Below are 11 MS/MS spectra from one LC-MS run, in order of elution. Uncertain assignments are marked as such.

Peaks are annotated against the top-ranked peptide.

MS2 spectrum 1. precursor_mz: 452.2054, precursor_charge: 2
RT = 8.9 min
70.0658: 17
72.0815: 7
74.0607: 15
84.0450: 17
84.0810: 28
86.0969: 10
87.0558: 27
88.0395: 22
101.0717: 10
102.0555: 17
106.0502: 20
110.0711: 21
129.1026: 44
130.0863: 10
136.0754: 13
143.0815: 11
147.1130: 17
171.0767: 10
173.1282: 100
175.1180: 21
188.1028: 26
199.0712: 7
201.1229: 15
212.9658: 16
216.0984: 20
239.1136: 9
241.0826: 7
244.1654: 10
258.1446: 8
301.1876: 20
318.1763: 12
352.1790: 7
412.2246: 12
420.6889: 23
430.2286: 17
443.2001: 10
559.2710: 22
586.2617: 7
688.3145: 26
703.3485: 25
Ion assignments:
147.1130	y1 +K
244.1654	y2 +P
301.1876	y3 +G
430.2286	y4 +E
559.2710	y5 +E
688.3145	y6 +E
216.0984	b2 +NT
129.1026	y1-H2O
130.0863	y1-NH3
199.0712	b2-NH3
87.0558	a1
188.1028	a2
443.2001	parent-H2O++
70.0658	Imm-P
74.0607	Imm-T
84.0450	Imm-E-H2O
84.0810	Imm-K-NH3
102.0555	Imm-E
Likeliest peptide: NTEEEGPK
Conf.: 99%
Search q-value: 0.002; Observed mass: 902.396 Da

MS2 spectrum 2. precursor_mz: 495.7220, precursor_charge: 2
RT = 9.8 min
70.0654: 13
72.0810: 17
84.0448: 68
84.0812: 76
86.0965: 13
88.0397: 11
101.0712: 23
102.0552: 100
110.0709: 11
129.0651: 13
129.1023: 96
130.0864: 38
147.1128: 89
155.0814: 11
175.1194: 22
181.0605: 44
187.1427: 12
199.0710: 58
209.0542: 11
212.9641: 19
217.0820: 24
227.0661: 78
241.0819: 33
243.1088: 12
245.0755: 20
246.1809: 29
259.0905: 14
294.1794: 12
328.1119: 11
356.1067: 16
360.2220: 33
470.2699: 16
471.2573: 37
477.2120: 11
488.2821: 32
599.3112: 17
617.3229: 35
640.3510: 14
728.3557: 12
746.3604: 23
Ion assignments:
147.1128	y1 +K
246.1809	y2 +V
360.2220	y3 +N
488.2821	y4 +Q
617.3229	y5 +E
746.3604	y6 +E
245.0755	b2 +ED
129.1023	y1-H2O
130.0864	y1-NH3
470.2699	y4-H2O
471.2573	y4-NH3
599.3112	y5-H2O
728.3557	y6-H2O
227.0661	b2-H2O
356.1067	b3-H2O
102.0552	a1
217.0820	a2
241.0819	int(EE-H2O)
243.1088	int(QN)
259.0905	int(EE)
72.0810	Imm-V
84.0448	Imm-E-H2O
84.0812	Imm-K-NH3
88.0397	Imm-D
101.0712	Imm-Q
Likeliest peptide: EDEEQNVK
Conf.: 99%
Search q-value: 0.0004; Taxon: Bos taurus; Observed mass: 989.429 Da

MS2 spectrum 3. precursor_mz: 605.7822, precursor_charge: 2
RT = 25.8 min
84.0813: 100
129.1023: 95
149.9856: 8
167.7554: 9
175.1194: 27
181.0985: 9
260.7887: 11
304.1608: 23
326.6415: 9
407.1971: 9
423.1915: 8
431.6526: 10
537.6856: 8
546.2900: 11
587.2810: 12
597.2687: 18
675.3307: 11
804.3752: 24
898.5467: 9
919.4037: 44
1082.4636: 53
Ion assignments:
175.1194	y1 +R
304.1608	y2 +E
546.2900	y4 +LE
675.3307	y5 +E
804.3752	y6 +E
919.4037	y7 +D
1082.4636	y8 +Y
407.1971	b3 +KYD
597.2687	parent-NH3++
84.0813	Imm-K-NH3
Likeliest peptide: KYDEELEER
Conf.: 99%
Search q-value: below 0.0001; Taxon: Bos taurus; Observed mass: 1209.550 Da

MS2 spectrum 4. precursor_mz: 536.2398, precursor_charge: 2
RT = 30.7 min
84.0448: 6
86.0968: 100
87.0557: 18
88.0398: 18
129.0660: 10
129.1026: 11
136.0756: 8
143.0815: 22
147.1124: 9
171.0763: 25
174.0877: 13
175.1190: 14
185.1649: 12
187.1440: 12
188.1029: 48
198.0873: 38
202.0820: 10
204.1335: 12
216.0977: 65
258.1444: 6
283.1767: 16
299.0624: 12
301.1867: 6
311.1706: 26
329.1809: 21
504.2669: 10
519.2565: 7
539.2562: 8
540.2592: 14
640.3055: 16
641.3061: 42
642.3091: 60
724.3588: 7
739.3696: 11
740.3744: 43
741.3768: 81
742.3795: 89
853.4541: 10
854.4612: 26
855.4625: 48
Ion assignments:
147.1124	y1 +K
204.1335	y2 +G
519.2565	y4 +WE
202.0820	b2 +NS
129.1026	y1-H2O
87.0557	a1
174.0877	a2
84.0448	Imm-E-H2O
136.0756	Imm-Y
Likeliest peptide: NSSTYWEGK
Conf.: 90%
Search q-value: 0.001; Taxon: Bos taurus; Observed mass: 1070.465 Da

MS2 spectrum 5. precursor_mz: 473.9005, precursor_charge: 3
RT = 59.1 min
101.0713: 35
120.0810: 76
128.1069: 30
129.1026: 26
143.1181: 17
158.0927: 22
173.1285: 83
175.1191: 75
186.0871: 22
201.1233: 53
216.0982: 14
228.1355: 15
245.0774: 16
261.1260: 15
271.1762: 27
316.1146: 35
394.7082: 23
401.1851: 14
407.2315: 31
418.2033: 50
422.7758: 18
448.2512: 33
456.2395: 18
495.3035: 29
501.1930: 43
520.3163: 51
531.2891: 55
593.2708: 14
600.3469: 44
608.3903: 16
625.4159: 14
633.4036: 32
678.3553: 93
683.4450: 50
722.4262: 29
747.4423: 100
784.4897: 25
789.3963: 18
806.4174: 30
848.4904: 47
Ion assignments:
175.1191	y1 +R
418.2033	y3 +NE
531.2891	y4 +I
678.3553	y5 +F
806.4174	y6 +Q
186.0871	b2 +NA
501.1930	b5 +DEA
789.3963	y6-NH3
394.7082	y6-H2O++
158.0927	a2
316.1146	int(ADE)
101.0713	Imm-Q
120.0810	Imm-F
Likeliest peptide: NADEAIQFINER
Conf.: 99%
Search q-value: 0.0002; Taxon: Bos taurus; Observed mass: 1418.680 Da

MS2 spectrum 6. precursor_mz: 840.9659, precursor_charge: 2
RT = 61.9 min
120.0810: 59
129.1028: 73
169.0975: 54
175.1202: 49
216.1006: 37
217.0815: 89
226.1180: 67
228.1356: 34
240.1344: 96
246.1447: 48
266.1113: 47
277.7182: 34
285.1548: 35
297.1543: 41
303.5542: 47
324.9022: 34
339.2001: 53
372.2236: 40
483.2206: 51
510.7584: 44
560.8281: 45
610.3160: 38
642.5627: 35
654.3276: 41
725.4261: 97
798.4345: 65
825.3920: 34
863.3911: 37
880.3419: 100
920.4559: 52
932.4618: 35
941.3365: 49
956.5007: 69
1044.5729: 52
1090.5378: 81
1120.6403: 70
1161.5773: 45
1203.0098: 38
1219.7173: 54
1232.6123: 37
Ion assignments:
246.1447	y2 +NL
956.5007	y9
725.4261	b6
1120.6403	b10
560.8281	b10++
1219.7173	b11 +V
228.1356	y2-H2O
240.1344	b2-NH3
339.2001	b3-NH3
610.3160	int(PGQLVD)
Likeliest peptide: KQVLQQPGQLVDTNL
Conf.: 90%
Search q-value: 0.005; Observed mass: 1679.917 Da

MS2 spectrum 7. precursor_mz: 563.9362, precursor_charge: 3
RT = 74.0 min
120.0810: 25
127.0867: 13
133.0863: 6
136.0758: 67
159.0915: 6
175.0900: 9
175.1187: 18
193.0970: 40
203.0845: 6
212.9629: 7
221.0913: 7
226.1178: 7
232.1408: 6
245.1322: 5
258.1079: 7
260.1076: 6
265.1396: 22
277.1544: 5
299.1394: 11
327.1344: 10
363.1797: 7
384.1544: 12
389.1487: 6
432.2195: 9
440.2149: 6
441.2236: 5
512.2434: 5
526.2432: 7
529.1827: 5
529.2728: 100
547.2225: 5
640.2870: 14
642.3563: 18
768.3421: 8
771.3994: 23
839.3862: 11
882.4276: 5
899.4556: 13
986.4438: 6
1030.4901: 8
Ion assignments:
175.1187	y1 +R
432.2195	y3 +QE
529.2728	y4 +P
265.1396	y4++
642.3563	y5 +L
771.3994	y6 +E
899.4556	y7 +Q
1030.4901	y8 +M
221.0913	b2 +GY
384.1544	b3 +Y
547.2225	b4 +Y
512.2434	y4-NH3
882.4276	y7-NH3
441.2236	y7-H2O++
193.0970	a2
226.1178	int(PQ)
245.1322	int(LM)
258.1079	int(QE)
260.1076	int(MQ)
277.1544	int(YL)
299.1394	int(YY-CO)
327.1344	int(YY)
389.1487	int(MQE)
440.2149	int(YYL)
136.0758	Imm-Y
Likeliest peptide: GYYYLMQELPQER
Conf.: 99%
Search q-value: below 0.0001; Taxon: Bos taurus; Observed mass: 1688.787 Da
Probably mixed in: AMDSDWFAQNYMGR (3+), giving b2 203.0845, y2 232.1408, y3 363.1797, y4 526.2432, y5 640.2870, y6 768.3421, y7 839.3862, y8 986.4438

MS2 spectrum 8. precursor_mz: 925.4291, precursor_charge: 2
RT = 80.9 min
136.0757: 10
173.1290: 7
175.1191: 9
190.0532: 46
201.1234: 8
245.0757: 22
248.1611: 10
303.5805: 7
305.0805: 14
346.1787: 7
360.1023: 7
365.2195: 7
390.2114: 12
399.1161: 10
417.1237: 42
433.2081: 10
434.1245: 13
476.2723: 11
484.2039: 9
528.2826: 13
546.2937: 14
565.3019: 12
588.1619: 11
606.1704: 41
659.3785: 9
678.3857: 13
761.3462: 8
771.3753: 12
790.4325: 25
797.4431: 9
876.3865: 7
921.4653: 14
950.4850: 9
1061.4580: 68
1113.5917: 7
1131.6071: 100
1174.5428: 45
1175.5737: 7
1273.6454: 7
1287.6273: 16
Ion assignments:
248.1611	y2 +TK
476.2723	y4 +DL
790.4325	y8
921.4653	y9 +M
1131.6071	y11 +PL
190.0532	b1 +[Acetyl]-M[Oxidation]
305.0805	b2 +D
434.1245	b3 +E
606.1704	b5 +DG
1113.5917	y11-H2O
588.1619	b5-H2O
245.0757	int(DE)
360.1023	int(DED)
417.1237	int(DEDG)
Likeliest peptide: [Acetyl]-M[Oxidation]DEDGLPLMGSGIDLTK
Conf.: 99%
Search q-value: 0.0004; Taxon: Bos taurus; Observed mass: 1848.844 Da

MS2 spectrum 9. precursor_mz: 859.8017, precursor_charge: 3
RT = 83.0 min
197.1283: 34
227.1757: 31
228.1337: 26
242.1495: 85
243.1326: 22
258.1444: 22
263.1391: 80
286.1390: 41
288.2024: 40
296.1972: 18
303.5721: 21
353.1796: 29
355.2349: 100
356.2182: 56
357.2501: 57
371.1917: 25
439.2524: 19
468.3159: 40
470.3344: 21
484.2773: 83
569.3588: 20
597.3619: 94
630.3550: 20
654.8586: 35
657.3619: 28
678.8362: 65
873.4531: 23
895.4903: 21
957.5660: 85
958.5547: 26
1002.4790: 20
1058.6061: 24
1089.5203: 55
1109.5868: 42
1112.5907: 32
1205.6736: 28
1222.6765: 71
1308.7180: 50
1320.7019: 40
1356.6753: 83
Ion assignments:
357.2501	y3 +PLK
470.3344	y4 +L
1112.5907	y9
1308.7180	y11 +PV
654.8586	y11++
228.1337	b2 +IN
Likeliest peptide: INNVTAPVVVFDPVEQQEQLPLK
Conf.: 60%
Observed mass: 2576.383 Da
Probably mixed in: DGIIDFTPGSELLITK (2+), giving b3 286.1390, y9 957.5660, y10 1058.6061, y11 1205.6736, y12 1320.7019

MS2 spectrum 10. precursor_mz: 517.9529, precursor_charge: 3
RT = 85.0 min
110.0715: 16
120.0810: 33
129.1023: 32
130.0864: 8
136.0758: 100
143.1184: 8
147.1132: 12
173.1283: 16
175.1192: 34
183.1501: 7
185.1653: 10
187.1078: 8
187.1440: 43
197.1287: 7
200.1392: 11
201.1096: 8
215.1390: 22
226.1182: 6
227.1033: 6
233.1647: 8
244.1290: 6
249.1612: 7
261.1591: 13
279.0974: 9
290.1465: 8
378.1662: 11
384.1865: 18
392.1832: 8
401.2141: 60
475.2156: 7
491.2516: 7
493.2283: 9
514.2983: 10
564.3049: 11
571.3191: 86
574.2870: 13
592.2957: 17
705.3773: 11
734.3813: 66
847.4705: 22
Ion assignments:
175.1192	y1 +R
401.2141	y3 +PE
201.1096	y3++
514.2983	y4 +L
571.3191	y5 +G
734.3813	y6 +Y
847.4705	y7 +L
215.1390	b2 +TL
493.2283	b4 +YD
592.2957	b5 +V
705.3773	b6 +I
384.1865	y3-NH3
197.1287	b2-H2O
475.2156	b4-H2O
574.2870	b5-H2O
187.1440	a2
564.3049	a5
227.1033	int(PE)
279.0974	int(YD)
378.1662	int(YDV)
392.1832	int(LYD)
491.2516	int(LYDV)
136.0758	Imm-Y
Likeliest peptide: TLYDVILYGLPER
Conf.: 99%
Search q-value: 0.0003; Taxon: Bos taurus; Observed mass: 1550.837 Da

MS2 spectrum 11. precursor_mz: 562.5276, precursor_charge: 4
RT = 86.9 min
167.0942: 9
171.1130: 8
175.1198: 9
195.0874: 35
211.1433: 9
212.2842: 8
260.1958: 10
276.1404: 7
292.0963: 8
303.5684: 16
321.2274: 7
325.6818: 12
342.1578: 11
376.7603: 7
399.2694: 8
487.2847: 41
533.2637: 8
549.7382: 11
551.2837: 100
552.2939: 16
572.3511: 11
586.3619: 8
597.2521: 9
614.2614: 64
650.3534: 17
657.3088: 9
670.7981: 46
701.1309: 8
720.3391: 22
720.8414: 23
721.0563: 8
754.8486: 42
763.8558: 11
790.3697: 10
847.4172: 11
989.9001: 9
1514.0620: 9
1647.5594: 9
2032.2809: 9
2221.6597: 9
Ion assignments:
260.1958	y2 +LK
551.2837	y5 +GSM[Oxidation]
650.3534	y6 +V
325.6818	y6++
195.0874	b2 +GH
342.1578	b3 +F
549.7382	b9++
614.2614	b10++ +E
670.7981	b11++ +L
720.3391	b12++ +V
763.8558	b13++ +S
487.2847	y5-CH4SO
754.8486	b13-H2O++
790.3697	b14-H2O++
167.0942	a2
171.1130	int(AV)
292.0963	int(GSM[Oxidation])
720.8414	b12++ iso1
Likeliest peptide: GHFQNTEFHELVSAVGSM[Oxidation]LK
Conf.: 99%
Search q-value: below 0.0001; Taxon: Bos taurus; Observed mass: 2246.081 Da

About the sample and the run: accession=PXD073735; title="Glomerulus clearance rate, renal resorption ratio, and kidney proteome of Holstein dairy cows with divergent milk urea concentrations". Derived from Bos taurus. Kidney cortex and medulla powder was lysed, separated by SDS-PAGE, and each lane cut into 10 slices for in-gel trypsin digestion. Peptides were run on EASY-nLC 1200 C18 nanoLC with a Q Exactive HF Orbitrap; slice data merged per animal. Sample details: strain: German Holstein; material: kidney cortex and medulla; medium: total mixed ration, 15% crude protein. Peptides were produced with trypsin as the protease. The instrument was Q Exactive HF.